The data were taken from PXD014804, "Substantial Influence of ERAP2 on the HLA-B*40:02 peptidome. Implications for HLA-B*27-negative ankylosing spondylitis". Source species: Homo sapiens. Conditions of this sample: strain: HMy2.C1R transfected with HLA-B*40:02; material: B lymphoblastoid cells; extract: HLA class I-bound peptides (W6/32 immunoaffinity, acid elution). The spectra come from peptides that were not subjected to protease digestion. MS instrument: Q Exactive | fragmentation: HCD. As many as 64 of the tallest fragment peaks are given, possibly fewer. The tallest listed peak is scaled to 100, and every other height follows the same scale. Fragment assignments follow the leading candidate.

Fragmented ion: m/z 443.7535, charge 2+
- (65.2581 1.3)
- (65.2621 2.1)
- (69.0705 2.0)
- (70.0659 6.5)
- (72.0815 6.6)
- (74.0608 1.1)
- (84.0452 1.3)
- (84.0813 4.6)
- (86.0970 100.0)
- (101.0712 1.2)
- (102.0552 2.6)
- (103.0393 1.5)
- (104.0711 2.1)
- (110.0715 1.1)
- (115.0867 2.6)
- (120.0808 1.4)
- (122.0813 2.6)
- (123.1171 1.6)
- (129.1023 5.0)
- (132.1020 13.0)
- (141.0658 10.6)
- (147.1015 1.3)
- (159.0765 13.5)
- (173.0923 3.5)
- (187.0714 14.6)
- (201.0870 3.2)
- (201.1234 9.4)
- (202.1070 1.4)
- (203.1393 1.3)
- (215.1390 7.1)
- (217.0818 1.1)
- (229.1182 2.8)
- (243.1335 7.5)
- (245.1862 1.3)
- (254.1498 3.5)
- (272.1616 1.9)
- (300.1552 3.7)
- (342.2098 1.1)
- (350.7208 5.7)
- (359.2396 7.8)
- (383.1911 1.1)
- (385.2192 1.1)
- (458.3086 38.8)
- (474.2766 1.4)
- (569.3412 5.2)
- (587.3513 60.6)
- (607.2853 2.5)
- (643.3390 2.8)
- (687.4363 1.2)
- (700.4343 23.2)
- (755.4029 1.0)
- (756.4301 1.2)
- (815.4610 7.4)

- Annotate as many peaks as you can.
  132.1020 [y1 +L], 203.1393 [y2 +A], 359.2396 [y3 +R], 458.3086 [y4 +V], 587.3513 [y5 +E], 700.4343 [y6 +I], 350.7208 [y6(2+)], 815.4610 [y7 +D], 187.0714 [b2 +AD], 300.1552 [b3 +I], 755.4029 [b7], 342.2098 [y3-17], 569.3412 [y5-18], 159.0765 [a2], 272.1616 [a3], 201.1234 [int DI-28], 215.1390 [int IE-28], 229.1182 [int DI], 243.1335 [int IE], 385.2192 [int EVR], 72.0815 [immonium V], 84.0452 [immonium E-18], 86.0970 [immonium L/I], 102.0552 [immonium E]

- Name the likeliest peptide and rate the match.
  - ADIEVRAL	0.99

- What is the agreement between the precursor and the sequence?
  Since the calculated m/z is 443.7533, the error works out to +0.5 ppm.